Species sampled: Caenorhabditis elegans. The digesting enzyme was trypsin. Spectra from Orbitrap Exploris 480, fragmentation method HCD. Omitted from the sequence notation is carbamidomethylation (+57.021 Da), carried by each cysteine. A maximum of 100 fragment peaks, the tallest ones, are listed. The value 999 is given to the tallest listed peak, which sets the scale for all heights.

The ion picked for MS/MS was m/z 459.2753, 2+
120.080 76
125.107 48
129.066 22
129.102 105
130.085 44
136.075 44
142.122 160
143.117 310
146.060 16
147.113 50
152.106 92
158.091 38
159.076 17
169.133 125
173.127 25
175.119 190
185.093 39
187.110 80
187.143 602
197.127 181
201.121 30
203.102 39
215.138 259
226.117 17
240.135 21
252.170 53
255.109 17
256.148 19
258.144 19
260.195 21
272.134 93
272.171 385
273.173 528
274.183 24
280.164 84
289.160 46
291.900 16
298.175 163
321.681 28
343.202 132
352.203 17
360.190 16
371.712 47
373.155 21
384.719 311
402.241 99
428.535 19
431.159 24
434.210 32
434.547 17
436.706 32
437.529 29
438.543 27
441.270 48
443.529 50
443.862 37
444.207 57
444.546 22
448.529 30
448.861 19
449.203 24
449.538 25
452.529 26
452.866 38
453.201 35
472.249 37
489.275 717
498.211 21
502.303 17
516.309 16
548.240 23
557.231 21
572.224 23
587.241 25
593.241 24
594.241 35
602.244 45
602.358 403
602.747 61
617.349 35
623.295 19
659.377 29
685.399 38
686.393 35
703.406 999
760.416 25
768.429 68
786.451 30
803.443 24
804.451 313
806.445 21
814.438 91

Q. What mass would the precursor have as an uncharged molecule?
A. It is 916.536 Da, since (m/z − 1.00728) × 2 gives that value.

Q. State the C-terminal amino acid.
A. Arginine [R].

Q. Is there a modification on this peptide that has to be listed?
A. No modification to report.

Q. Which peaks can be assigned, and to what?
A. y1 (175.119); y2 (289.160); y3 (402.241); y4 (489.275); y5 (602.358); y6 (703.406); y6++ (352.203); y7 (804.451); b2 (215.138); y1-NH3 (158.091); y2-NH3 (272.134); y4-NH3 (472.249); y6-H2O (685.399); y6-H2O++ (343.202); b2-H2O (197.127); b3-H2O (298.175); a2 (187.143); IS-CO internal (173.127); TT-H2O internal (185.093); IS internal (201.121); TT internal (203.102)

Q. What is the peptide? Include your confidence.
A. LTTISLNR
Confidence: confident

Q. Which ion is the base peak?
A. m/z 703.406 corresponds to y6, i.e. the last 6 residues (TISLNR), charge 1+.

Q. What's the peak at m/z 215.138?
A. m/z: 215.138 | Ion: b2 | Description: the first 2 residues (LT), charge 1+

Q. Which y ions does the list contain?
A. y1, y2, y3, y4, y5, y6 and y7.

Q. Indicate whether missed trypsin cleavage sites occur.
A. Missed sites: 0.